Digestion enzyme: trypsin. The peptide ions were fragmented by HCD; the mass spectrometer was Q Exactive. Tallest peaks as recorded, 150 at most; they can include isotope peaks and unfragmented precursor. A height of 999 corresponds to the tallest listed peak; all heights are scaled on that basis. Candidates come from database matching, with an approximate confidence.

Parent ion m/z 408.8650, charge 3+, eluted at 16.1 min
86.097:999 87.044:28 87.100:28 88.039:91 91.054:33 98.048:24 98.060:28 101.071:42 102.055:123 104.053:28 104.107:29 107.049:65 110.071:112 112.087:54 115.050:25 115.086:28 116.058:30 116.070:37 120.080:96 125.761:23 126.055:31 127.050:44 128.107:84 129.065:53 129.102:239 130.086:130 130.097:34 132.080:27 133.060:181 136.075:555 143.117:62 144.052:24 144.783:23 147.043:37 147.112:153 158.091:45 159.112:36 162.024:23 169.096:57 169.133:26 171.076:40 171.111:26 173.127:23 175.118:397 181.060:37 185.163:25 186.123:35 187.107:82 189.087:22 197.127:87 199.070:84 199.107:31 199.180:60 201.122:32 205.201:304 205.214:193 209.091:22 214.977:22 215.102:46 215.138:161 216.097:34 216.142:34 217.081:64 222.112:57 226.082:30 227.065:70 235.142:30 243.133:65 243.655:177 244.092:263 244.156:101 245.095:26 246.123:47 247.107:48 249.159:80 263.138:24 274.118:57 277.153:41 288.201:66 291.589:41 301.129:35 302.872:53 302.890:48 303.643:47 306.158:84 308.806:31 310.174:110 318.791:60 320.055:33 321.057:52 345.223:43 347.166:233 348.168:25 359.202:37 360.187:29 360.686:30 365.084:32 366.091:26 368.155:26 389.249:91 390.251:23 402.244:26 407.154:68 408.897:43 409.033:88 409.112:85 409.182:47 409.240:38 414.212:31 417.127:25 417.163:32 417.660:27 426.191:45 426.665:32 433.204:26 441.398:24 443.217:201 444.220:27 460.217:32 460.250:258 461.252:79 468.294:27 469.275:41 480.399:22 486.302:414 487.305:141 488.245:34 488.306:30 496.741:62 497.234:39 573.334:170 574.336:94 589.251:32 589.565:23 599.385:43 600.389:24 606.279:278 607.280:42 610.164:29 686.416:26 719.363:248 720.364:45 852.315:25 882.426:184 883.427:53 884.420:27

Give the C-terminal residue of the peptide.
R = arginine.

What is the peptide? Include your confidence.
{"VDQYLYHMR": "99%"}

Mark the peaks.
86.097 → Imm-L/I
87.100 → Imm-L/I M+1
88.039 → Imm-D
101.071 → Imm-Q
104.053 → Imm-M
110.071 → Imm-H
112.087 → Imm-R-NH3
136.075 → Imm-Y
158.091 → y1-NH3
175.118 → y1
187.107 → a2
215.102 → b2
222.112 → y3^2
303.643 → y4^2
306.158 → y2
360.187 → y5^2
407.154 → internal DQY
414.212 → internal LYH
426.191 → y3-NH3
433.204 → y6-NH3^2
443.217 → y3
444.220 → y3 M+1
460.217 → b7^2
497.234 → y7-NH3^2
589.251 → y4-NH3
606.279 → y4
607.280 → y4 M+1
719.363 → y5
720.364 → y5 M+1
882.426 → y6
883.427 → y6 M+1